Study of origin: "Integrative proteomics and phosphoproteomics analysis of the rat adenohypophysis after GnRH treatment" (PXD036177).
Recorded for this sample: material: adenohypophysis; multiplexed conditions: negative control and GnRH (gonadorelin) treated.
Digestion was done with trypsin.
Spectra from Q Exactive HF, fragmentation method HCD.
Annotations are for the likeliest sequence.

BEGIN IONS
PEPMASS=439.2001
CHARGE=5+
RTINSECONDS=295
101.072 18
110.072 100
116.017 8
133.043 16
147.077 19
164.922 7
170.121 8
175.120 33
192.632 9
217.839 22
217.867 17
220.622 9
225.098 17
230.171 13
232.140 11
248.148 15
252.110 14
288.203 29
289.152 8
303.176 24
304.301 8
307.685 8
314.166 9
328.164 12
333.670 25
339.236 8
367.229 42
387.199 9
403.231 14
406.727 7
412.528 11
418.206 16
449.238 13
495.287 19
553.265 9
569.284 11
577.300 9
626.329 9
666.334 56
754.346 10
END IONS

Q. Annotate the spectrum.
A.
110.072  Imm-H
666.334  y(6)
367.229  b(1)
175.120  y(1)
333.670  y(6)²⁺
303.176  y(3)
495.287  b(2)
101.072  Imm-Q
225.098  internal SH
133.043  Imm-C(cam)
248.148  b(2)²⁺
230.171  cleaved tag
328.164  b(3)²⁺
569.284  y(5)
232.140  y(2)
553.265  y(10)²⁺
220.622  y(4)²⁺
339.236  a(1)

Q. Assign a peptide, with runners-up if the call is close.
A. [+229.1629]-HQC[+57.0215]TC[+57.0215]GNTNSHPEHAGR [0.99]

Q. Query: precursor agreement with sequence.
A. Taking 439.1992 as the calculated m/z, the error equals +1.9 ppm.

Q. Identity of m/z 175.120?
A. The annotation at m/z 175.120 is y(1), which stands for the last residue (R), charge 1+.

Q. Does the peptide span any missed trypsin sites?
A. There are none.